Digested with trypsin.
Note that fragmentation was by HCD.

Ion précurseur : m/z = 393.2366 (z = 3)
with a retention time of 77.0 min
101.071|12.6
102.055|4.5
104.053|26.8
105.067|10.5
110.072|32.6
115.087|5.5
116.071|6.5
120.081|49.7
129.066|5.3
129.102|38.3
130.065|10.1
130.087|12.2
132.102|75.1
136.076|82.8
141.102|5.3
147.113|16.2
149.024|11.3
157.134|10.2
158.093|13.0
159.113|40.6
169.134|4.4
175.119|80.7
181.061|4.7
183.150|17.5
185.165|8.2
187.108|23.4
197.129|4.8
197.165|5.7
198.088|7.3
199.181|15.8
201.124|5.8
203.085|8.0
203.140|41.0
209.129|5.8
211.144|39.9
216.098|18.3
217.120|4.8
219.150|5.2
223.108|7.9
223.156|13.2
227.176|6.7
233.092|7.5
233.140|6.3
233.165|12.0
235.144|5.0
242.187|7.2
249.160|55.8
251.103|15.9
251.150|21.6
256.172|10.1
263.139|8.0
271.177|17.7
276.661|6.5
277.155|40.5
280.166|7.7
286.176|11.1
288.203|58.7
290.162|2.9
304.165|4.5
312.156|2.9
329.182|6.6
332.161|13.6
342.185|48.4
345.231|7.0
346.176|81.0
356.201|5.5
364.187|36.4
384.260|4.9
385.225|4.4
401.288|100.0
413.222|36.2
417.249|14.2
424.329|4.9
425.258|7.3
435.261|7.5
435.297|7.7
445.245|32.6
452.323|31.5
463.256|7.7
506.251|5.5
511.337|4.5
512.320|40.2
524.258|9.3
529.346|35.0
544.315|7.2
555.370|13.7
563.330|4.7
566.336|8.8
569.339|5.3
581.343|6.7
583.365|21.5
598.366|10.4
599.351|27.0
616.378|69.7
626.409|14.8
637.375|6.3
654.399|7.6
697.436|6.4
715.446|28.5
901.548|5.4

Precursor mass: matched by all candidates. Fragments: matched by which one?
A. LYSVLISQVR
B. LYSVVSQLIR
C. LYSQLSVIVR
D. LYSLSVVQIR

Candidate B, LYSVVSQLIR.

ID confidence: confident
Peak annotations: 401.288: y3, 136.076: imm(Y), 346.176: b3-18, 175.119: y1, 616.378: y5, 288.203: y2, 249.160: a2, 159.113: internal SV-28, 277.155: b2, 512.320: y4-17, 364.187: b3, 529.346: y4, 445.245: b4-18, 715.446: y6, 599.351: y5-17, 187.108: internal SV, 216.098: internal SQ, 271.177: y2-17, 251.103: internal YS, 199.181: internal LI-28, 158.093: y1-17, 101.071: imm(Q), 286.176: internal SVV, 598.366: y5-18, 223.108: internal YS-28, 463.256: b4, 233.092: internal YS-18, 435.261: a4, 198.088: internal SQ-18, 544.315: b5-18, 227.176: internal LI, 329.182: internal SQL, 697.436: y6-18, 901.548: y8, 384.260: y3-17, 511.337: y4-18